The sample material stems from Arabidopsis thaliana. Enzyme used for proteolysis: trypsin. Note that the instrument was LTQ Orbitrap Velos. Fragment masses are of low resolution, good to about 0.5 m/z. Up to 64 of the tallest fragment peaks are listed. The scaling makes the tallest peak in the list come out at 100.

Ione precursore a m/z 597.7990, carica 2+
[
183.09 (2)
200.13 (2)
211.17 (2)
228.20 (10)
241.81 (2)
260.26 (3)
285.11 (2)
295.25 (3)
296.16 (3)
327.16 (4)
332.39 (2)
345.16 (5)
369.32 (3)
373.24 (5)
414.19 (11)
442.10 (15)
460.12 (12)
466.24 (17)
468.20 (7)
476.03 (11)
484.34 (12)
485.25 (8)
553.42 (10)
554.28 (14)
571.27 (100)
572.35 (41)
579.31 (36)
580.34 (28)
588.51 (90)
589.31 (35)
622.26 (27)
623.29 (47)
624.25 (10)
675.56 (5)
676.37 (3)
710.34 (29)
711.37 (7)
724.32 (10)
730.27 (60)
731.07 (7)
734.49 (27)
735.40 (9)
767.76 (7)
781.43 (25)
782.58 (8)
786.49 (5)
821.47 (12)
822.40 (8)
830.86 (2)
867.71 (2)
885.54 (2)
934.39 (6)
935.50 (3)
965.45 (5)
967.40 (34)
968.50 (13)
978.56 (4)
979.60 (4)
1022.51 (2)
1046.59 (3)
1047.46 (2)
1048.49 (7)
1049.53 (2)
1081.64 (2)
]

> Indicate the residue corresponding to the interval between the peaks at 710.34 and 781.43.
For a gap of 71.09, the match is alanine (A), with residue mass 71.04.

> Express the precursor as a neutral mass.
The value is 1193.583 Da, the product of (m/z − 1.00728) and 2.

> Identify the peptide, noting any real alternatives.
{"LNWASFGSGQK": "very strong, 99%"}

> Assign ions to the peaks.
  476.03 y5+
  623.29 y6+ +F
  710.34 y7+ +S
  781.43 y8+ +A
  967.40 y9+ +W
  484.34 y9++
  228.20 b2+ +LN
  414.19 b3+ +W
  1048.49 b10+
  211.17 b2-NH3+
  468.20 b4-NH3+
  554.28 b5-H2O+
  200.13 a2+
  588.51 p-H2O++
  624.25 y6+ 13C
  711.37 y7+ 13C
  782.58 y8+ 13C
  968.50 y9+ 13C
  1049.53 b10+ 13C

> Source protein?
Polyadenylate-binding protein RBP47B' (RBP47B', Q8VXZ9), residues 99 to 109 (shared; other genes: 1).